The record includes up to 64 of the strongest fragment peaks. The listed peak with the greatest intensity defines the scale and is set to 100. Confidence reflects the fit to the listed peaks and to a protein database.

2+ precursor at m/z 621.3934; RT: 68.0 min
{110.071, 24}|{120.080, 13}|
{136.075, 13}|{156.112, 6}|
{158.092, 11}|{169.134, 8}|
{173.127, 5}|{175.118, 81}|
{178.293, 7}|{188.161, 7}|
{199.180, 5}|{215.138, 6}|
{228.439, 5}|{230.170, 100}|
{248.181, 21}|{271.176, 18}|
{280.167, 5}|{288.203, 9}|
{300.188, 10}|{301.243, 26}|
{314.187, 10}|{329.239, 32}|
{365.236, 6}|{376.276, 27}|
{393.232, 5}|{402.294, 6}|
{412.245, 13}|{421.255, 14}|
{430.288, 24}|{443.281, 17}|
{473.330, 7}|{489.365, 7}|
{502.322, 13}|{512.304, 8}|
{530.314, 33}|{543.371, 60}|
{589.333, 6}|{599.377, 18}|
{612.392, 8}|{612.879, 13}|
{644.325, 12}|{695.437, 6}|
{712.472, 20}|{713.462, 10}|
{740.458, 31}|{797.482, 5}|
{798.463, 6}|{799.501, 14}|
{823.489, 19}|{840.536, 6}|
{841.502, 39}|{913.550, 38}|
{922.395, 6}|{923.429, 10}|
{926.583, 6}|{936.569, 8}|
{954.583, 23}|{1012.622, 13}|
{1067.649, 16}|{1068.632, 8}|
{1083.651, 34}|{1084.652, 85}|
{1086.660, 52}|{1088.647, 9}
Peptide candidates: {"[TMT6plex]-VNSPITLLR": "99%"}
Modified residues: a TMT 6/10/11-plex tag on the N-terminus
Calculated mass: 1240.7706 Da
Error: +1.3 ppm
Explained intensity: 49%
Bonds covered: 7 of 8
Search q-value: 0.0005
Order taken from the database: P4-I5
Peak annotations:
* 158.092 = y1-NH3+
* 175.118 = y1+
* 215.138 = IT internal
* 230.170 = whole tag
* 271.176 = y2-NH3+
* 288.203 = y2+
* 301.243 = a1+
* 329.239 = b1+
* 443.281 = b2+
* 502.322 = a3+
* 512.304 = b3-H2O+
* 530.314 = b3+
* 612.392 = prec-H2O++
* 612.879 = prec-NH3++
* 695.437 = y6-NH3+
* 712.472 = y6+
* 740.458 = b5+
* 799.501 = y7+
* 823.489 = b6-H2O+
* 841.502 = b6+
* 913.550 = y8+
* 926.583 = a7+
* 936.569 = b7-H2O+
* 954.583 = b7+

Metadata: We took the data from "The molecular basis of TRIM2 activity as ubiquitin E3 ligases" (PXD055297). The study's record names Homo sapiens and Mus musculus. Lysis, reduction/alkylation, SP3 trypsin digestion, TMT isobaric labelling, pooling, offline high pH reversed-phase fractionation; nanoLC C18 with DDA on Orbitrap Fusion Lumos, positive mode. Conditions of this sample: method: TMT isobaric labelling, high pH reversed-phase fractionation, nanoLC-MS/MS DDA; fraction: fraction 3. The peptides come from proteins digested with trypsin. Acquired with HCD fragmentation.